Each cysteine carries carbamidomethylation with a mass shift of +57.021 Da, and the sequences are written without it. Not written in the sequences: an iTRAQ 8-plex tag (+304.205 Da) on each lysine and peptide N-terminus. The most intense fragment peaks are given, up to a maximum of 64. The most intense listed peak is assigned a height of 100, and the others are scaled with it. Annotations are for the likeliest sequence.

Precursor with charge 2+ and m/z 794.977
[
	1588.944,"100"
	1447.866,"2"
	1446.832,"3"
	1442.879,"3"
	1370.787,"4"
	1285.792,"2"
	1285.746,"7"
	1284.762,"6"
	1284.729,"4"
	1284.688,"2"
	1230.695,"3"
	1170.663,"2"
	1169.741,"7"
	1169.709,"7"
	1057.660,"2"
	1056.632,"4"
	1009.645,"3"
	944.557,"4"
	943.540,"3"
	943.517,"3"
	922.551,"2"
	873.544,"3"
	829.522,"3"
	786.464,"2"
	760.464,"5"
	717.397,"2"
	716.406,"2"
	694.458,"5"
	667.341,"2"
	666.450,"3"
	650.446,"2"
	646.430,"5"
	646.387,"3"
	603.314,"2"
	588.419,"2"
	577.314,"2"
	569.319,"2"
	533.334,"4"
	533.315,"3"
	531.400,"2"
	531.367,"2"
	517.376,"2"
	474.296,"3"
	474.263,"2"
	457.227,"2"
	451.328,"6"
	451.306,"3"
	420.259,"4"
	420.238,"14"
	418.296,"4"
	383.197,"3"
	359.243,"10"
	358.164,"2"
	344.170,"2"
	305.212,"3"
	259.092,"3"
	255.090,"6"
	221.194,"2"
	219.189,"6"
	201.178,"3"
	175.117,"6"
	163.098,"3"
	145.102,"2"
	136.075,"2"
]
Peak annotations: 175.117 [y(1)], 359.243 [y(3)], 420.238 [b(1)], 474.263 [y(4)], 533.315 [b(2)], 603.314 [y(5)], 716.406 [y(6)], 760.464 [b(4)], 786.464 [precursor-NH3++], 873.544 [b(5)], 943.517 [y(8)], 1056.632 [y(9)], 1169.709 [y(10)], 1230.695 [b(8)], 1284.688 [b(9)-NH3]
Match: DLINILEDAIR (confidence 99%)
Mods: only the fixed ones
Formula: C63[13C]7H121N18[15N]O22
Bond coverage: 9 of 10
Observed mass: 1587.939 Da

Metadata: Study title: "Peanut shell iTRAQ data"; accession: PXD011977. This sample is of Arachis hypogaea origin. The sample: run type: fraction series; material: shell; extract: high-pH reversed-phase peptide fraction; itraq channels: mixed treatment conditions. Proteins were digested with trypsin. Data acquired on TripleTOF 5600.